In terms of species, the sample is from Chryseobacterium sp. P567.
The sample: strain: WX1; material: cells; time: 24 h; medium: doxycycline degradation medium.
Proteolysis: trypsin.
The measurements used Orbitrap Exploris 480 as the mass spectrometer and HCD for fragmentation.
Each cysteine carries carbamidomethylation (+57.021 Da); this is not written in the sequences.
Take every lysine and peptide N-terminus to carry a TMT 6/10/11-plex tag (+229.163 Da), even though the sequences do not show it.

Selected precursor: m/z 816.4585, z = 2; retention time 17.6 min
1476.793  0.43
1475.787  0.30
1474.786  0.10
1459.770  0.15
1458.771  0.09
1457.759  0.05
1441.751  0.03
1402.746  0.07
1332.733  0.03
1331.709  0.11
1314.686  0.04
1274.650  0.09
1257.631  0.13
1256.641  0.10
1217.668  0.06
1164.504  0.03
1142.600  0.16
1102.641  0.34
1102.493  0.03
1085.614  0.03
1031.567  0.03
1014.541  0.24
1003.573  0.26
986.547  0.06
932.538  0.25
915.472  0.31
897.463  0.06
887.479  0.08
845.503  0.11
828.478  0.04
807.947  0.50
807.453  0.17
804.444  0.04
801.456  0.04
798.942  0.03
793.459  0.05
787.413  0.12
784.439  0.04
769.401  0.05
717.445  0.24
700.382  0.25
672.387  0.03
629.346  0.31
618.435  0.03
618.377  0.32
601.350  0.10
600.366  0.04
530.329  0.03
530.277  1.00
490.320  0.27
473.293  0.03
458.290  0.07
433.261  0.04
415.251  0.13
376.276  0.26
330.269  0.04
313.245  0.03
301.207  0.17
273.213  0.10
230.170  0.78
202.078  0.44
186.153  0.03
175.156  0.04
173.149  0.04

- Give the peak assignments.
  376.276 -> y1 +K, 490.320 -> y2 +N, 618.377 -> y3 +Q, 717.445 -> y4 +V, 845.503 -> y5 +Q, 932.538 -> y6 +S, 1003.573 -> y7 +A, 1102.641 -> y8 +V, 1217.668 -> y9 +D, 1331.709 -> y10 +N, 301.207 -> b1 +A, 415.251 -> b2 +N, 530.277 -> b3 +D, 629.346 -> b4 +V, 700.382 -> b5 +A, 787.413 -> b6 +S, 915.472 -> b7 +Q, 1014.541 -> b8 +V, 1142.600 -> b9 +Q, 1256.641 -> b10 +N, 473.293 -> y2-NH3, 600.366 -> y3-H2O, 601.350 -> y3-NH3, 828.478 -> y5-NH3, 986.547 -> y7-NH3, 1085.614 -> y8-NH3, 1314.686 -> y10-NH3, 769.401 -> b6-H2O, 897.463 -> b7-H2O, 273.213 -> a1, 672.387 -> a5, 887.479 -> a7, 807.453 -> p-H2O²⁺, 807.947 -> p-NH3²⁺, 230.170 -> tag ion

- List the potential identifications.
  ANDVASQVQNK, confident

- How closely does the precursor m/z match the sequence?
  theoretical_mz=816.4595; error=-1.2 ppm.

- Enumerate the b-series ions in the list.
  b1, b2, b3, b4, b5, b6, b7, b8, b9 and b10.

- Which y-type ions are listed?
  y1, y2, y3, y4, y5, y6, y7, y8, y9 and y10.

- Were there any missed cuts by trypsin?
  None were missed.